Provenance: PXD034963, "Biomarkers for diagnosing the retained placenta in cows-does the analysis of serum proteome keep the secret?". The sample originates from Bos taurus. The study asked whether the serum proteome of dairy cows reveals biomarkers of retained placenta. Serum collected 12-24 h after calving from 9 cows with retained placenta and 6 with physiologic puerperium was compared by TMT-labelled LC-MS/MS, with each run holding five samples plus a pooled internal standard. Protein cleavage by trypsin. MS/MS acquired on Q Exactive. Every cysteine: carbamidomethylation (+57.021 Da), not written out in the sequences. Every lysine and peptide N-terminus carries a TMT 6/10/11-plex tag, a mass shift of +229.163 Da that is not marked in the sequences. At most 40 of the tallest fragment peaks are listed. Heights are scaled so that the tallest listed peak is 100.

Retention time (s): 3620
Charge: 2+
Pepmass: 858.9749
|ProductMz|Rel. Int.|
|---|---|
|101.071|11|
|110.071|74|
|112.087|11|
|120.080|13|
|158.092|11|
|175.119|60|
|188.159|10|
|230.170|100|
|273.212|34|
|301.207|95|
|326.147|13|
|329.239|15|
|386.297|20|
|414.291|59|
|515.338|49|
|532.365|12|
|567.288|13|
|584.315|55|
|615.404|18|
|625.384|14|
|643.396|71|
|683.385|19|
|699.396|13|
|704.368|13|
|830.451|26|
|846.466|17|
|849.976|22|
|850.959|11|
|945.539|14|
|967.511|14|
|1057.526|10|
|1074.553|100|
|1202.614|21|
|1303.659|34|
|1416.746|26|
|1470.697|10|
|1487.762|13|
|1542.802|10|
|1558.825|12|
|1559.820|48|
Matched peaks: y1 +R (175.119); y7 (704.368); y11 (1074.553); y12 +Q (1202.614); y13 +T (1303.659); y14 +L (1416.746); b1 +A (301.207); b2 +L (414.291); b3 +T (515.338); b4 +Q (643.396); y1-NH3 (158.092); y11-NH3 (1057.526); b4-H2O (625.384); a1 (273.212); a2 (386.297); a4 (615.404); precursor-H2O 2+ (849.976); imm Q (101.071); imm R-NH3 (112.087); whole tag (230.170)
Peptide call: ALTQPSSVSGSLGQR (0.90)
Monoisotopic mass: 1715.9369 Da
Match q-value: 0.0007
Peptide ends: one end was not made by the enzyme
Order not fixed by the main ion series: P5-V8, S9-Q14